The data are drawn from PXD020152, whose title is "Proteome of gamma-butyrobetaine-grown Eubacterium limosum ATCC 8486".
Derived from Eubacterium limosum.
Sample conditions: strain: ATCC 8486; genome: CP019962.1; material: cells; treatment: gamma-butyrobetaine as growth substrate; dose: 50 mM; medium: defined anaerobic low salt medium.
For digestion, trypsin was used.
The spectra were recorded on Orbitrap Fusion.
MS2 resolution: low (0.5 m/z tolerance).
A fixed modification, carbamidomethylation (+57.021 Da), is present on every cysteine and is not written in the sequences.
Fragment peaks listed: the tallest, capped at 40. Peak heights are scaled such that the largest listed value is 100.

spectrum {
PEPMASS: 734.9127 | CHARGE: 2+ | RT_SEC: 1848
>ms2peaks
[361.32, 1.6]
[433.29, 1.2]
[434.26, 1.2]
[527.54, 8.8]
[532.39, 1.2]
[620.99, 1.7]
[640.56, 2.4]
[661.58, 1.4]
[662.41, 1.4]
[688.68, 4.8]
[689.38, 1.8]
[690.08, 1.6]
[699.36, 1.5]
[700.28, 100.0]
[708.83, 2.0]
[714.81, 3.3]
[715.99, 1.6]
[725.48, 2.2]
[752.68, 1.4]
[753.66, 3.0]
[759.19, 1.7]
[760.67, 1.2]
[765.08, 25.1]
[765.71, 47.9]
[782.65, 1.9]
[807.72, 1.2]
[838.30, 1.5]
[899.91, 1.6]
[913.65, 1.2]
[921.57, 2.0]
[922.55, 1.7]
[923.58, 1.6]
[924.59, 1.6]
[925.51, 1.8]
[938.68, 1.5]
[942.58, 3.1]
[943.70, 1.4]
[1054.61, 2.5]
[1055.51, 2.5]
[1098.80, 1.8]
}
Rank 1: VEAACNALLPVAIK
Match confidence: good, 90%
Bonds covered: 3 of 13
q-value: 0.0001
Ion assignments:
- 527.54: y5
- 942.58: b9
- 753.66: y7
- 640.56: y6
- 943.70: b9+i